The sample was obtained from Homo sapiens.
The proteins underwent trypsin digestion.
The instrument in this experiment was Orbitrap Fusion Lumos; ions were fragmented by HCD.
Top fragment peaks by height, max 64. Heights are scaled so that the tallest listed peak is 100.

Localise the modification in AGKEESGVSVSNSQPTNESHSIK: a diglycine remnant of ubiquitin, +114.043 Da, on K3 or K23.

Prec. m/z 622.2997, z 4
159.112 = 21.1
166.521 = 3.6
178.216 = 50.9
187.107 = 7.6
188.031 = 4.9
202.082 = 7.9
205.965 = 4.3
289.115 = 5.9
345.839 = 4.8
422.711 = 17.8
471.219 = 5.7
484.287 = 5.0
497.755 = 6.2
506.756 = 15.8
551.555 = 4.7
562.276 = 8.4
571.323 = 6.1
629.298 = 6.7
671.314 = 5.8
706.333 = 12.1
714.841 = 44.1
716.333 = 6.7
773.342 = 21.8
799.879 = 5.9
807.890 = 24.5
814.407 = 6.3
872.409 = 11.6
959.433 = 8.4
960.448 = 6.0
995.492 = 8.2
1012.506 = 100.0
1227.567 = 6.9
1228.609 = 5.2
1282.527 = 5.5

y13^2 at 714.841, y15^2 at 807.890 and y9 at 1012.506 can be matched with the modification on K3, but not with it on K23. The peptide is AGK(+114.04)EESGVSVSNSQPTNESHSIK, with the modification on K3.

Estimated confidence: 99%
Annotated peaks: 484.287 y4; 571.323 y5; 814.407 y7; 1012.506 y9; 506.756 y9^2; 671.314 y12^2; 714.841 y13^2; 807.890 y15^2; 629.298 b5; 773.342 b7; 872.409 b8; 959.433 b9; 995.492 y9-NH3; 497.755 y9-H2O^2; 562.276 y10-NH3^2; 706.333 y13-NH3^2; 471.219 b9-H2O^2; 159.112 int. VS-CO; 187.107 int. VS; 202.082 int. SN; 289.115 int. SNS